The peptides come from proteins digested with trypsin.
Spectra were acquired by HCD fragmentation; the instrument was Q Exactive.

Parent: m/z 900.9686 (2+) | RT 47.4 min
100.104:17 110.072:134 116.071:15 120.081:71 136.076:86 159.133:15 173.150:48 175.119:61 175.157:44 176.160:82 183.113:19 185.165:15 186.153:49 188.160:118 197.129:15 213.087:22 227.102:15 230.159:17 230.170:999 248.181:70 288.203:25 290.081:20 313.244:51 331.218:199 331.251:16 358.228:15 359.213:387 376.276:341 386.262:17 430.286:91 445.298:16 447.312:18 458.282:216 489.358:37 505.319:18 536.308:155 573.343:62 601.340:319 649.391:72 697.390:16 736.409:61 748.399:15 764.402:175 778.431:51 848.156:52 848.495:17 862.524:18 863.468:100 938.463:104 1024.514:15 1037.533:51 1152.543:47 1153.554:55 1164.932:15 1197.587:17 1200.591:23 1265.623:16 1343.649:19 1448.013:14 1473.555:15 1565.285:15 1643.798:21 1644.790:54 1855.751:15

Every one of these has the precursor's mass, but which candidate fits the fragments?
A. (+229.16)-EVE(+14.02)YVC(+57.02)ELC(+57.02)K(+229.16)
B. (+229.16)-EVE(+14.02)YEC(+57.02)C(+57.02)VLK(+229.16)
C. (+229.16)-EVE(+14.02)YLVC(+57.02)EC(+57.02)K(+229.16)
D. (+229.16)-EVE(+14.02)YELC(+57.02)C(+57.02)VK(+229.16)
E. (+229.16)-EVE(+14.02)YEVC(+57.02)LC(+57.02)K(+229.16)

A; (+229.16)-EVE(+14.02)YVC(+57.02)ELC(+57.02)K(+229.16). Totals of matched b and y ions: 15 for A, 9 for B, 10 for C, 8 for D and 12 for E.

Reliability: 0.90
What each peak is: 136.076: immonium Y, 230.170: whole tag, 290.081: int(C(+57.02)E), 331.218: a1, 359.213: b1, 376.276: y1, 430.286: a2, 458.282: b2, 536.308: y2, 573.343: a3, 601.340: b3, 649.391: y3, 736.409: a4, 764.402: b4, 778.431: y4, 863.468: b5, 938.463: y5, 1037.533: y6, 1152.543: b7, 1153.554: b7 M+1, 1200.591: y7, 1265.623: b8, 1343.649: y8